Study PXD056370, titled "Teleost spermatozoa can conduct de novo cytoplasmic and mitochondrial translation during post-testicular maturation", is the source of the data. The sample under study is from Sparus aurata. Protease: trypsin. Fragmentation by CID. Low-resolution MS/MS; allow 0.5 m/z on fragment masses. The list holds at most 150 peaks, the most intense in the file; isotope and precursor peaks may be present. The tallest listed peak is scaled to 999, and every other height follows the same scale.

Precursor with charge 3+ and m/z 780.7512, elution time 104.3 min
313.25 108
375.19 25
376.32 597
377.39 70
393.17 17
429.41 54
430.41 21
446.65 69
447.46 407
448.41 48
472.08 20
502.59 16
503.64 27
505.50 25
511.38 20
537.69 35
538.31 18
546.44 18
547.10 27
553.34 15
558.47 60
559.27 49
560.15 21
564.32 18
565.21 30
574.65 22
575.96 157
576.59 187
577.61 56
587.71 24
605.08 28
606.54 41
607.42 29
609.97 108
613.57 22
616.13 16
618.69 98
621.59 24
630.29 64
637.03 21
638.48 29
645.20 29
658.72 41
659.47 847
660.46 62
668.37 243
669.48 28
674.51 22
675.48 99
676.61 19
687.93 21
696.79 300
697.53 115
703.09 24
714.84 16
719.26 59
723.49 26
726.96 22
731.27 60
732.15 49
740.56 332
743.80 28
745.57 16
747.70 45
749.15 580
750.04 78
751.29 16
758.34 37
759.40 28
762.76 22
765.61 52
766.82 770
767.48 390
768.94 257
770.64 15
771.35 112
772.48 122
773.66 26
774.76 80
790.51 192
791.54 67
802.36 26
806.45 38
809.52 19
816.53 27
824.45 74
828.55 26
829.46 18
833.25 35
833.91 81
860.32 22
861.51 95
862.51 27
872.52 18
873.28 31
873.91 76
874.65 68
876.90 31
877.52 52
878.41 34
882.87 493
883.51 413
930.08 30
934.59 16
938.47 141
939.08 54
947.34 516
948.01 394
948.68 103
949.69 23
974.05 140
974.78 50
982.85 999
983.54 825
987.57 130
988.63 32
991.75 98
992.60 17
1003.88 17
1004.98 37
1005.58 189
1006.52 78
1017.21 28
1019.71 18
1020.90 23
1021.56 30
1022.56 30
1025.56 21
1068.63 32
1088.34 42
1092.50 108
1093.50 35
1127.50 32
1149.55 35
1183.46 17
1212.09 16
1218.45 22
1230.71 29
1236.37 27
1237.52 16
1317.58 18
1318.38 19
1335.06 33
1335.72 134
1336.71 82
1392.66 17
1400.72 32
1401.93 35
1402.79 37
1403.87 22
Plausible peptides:
  [TMT6plex]-FGALTSAGSAGSVGSADVEAK[TMT6plex] (99%)
Modified residues: a TMT 6/10/11-plex tag on the N-terminus and a TMT 6/10/11-plex tag on K21; Elemental formula: C95[13C]8H168N24[15N]2O35; Calculated monoisotopic mass: 2339.2374 Da; Bond coverage: 15 of 20; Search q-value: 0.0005; Protein: SAP domain containing ribonucleoprotein (sarnp, A0A671UZD7); Protein positions: 189-209; Precursor neutral mass: 2339.232 Da; Stretches of unproven order: F1-S6
Matched peaks: 376.32 y1+, 447.46 y2+, 448.41 y2+ iso1, 576.59 y3+, 577.61 y3+ iso1, 609.97 b12-H2O++, 618.69 b12++, 659.47 b13-H2O++, 668.37 b13++, 675.48 y4+, 676.61 y4+ iso1, 696.79 b14++, 740.56 b15++, 772.48 y5-H2O+, 773.66 y5-H2O+ iso1, 790.51 y5+, 791.54 y5+ iso1, 806.45 b6+, 833.91 b17++, 861.51 y6+, 862.51 y6+ iso1, 877.52 b7+, 878.41 b7+ iso1, 882.87 b18++, 934.59 b8+, 938.47 b19-H2O++, 947.34 b19++, 948.68 y7+, 949.69 y7+ iso1, 982.85 y20++ or b20++, 987.57 y8-H2O+, 1005.58 y8+, 1006.52 y8+ iso1, 1021.56 b9+, 1092.50 b10+, 1093.50 b10+ iso1, 1149.55 b11+, 1335.72 b13+, 1336.71 b13+ iso1